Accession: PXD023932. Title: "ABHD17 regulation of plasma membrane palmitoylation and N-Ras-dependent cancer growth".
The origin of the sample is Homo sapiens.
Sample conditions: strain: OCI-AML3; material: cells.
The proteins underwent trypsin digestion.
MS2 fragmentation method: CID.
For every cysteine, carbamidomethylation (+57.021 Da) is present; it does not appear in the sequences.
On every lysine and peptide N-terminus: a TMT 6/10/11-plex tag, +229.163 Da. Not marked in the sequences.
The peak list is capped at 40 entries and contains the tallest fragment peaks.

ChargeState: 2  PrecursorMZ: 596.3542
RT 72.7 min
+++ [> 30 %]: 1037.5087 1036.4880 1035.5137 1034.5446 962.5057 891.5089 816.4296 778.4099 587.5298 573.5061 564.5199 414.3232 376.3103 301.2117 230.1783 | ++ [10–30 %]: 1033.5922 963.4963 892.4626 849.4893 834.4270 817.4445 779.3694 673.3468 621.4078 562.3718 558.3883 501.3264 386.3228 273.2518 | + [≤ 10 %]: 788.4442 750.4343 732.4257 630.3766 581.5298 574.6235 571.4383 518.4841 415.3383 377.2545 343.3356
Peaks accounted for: 301.2117 = b1; 501.3264 = b3; 630.3766 = b4; 778.4099 = y5; 788.4442 = a6; 816.4296 = b6; 817.4445 = b6 isotope; 891.5089 = y6
Putative peptide: ALST[Formyl]GEK
Match confidence: 0.85
Other possibilities: none
Modifications: formylation on T4 | Molecular formula: C46[13C]8H92N10[15N]2O17 | Explained intensity: 22% | Cleavages seen: 5 of 6 | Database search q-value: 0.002 | Residues whose order the peaks leave open: G5-E6